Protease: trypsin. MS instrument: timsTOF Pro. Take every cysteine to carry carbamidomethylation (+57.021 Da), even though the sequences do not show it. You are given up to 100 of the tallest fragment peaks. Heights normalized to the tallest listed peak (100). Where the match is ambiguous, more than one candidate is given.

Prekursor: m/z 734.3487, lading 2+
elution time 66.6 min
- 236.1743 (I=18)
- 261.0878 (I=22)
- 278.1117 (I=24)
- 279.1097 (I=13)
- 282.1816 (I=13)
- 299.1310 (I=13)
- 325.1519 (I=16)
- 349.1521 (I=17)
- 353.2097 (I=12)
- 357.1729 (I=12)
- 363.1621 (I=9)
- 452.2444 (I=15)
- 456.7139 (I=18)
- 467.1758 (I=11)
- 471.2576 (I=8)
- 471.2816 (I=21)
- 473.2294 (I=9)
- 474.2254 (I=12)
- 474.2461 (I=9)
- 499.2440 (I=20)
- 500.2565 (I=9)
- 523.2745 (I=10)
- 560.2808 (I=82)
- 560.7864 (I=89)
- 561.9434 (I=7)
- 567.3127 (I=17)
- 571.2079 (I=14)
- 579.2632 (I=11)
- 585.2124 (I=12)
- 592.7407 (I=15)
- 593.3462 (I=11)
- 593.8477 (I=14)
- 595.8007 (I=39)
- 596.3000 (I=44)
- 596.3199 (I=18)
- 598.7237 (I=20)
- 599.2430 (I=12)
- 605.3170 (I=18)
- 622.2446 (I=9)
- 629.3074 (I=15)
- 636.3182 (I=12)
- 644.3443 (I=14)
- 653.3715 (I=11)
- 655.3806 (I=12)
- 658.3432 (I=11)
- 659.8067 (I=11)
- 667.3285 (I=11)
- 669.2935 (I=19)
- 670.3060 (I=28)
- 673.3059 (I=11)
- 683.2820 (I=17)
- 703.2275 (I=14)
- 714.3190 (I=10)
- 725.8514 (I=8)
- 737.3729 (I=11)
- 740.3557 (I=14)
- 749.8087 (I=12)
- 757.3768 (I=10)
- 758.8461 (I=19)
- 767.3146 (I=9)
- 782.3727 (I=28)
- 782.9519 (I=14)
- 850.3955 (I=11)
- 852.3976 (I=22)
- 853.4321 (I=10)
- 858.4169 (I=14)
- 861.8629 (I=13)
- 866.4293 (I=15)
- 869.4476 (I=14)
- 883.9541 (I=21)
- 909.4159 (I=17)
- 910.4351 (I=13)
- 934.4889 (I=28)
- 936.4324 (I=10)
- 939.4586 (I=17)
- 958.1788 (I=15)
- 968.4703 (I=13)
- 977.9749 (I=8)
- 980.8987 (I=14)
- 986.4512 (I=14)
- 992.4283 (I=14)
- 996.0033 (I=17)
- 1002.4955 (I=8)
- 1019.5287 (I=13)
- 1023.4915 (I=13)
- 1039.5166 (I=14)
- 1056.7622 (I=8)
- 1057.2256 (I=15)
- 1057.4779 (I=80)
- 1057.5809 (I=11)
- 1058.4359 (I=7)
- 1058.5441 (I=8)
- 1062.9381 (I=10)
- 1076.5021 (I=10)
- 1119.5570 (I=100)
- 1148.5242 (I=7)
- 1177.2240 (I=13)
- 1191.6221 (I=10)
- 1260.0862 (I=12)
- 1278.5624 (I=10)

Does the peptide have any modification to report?
None to report.

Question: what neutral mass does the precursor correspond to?
1466.683 Da; that is (m/z − 1.00728) times 2.

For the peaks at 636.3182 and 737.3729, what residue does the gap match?
The residue matching the gap of 101.0547 is threonine (T), residue mass 101.0477.

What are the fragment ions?
636.3182 -> y4+, 737.3729 -> y5+ +T, 852.3976 -> y6+ +D, 909.4159 -> y7+ +G, 1119.5570 -> y9+ +PI, 560.2808 -> y9++, 595.8007 -> y10++ +A, 278.1117 -> b2+ +NY, 349.1521 -> b3+ +A, 261.0878 -> b2-NH3+, 714.3190 -> b7-NH3+, 725.8514 -> p-NH3++, 282.1816 -> int API, 560.7864 -> y9++ 13C, 596.3000 -> y10++ 13C

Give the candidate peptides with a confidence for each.
* NYAPIGDTFWQR (confidence 90%)

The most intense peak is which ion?
For m/z 1119.5570, the assignment is y9+: the last 9 residues (PIGDTFWQR), charge 1+.

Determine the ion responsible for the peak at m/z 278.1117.
m/z 278.1117 is assigned as b2+, that is, the first 2 residues (NY), charge 1+.